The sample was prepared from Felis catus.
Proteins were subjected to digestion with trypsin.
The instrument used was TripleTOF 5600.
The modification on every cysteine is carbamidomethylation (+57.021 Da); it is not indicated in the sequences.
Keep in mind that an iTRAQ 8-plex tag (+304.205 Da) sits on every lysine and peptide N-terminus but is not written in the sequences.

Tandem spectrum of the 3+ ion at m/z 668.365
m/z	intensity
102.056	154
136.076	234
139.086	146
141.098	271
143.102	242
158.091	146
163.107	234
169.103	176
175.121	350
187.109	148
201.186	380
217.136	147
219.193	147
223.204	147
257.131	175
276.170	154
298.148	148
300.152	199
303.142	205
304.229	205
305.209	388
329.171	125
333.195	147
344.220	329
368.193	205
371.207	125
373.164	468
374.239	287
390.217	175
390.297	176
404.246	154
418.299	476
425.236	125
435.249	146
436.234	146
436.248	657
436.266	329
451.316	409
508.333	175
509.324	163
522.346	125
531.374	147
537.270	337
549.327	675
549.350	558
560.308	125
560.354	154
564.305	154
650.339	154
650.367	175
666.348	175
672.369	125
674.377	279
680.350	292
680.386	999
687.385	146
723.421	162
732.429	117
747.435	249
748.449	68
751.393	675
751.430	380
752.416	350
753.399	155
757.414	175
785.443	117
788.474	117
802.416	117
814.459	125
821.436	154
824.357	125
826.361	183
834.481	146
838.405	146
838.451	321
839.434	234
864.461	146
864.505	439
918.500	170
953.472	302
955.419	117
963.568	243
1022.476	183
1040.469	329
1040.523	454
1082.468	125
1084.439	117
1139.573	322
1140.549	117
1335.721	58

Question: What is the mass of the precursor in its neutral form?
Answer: M = (m/z − 1.00728) × 3 = 2002.073 Da.

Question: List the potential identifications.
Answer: MLMALVSDSTLFNTR
Match confidence: secure

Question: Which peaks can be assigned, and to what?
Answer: {"158.091": "y1-NH3", "175.121": "y1", "276.170": "y2", "390.217": "y3", "436.248": "b1", "537.270": "y4", "549.327": "b2", "650.367": "y5", "680.386": "b3", "723.421": "a4", "751.430": "b4", "821.436": "y7-NH3", "838.451": "y7", "864.505": "b5", "953.472": "y8", "963.568": "b6", "1022.476": "y9-H2O", "1040.523": "y9", "1139.573": "y10", "1335.721": "b10-H2O"}

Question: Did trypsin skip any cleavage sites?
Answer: It has none.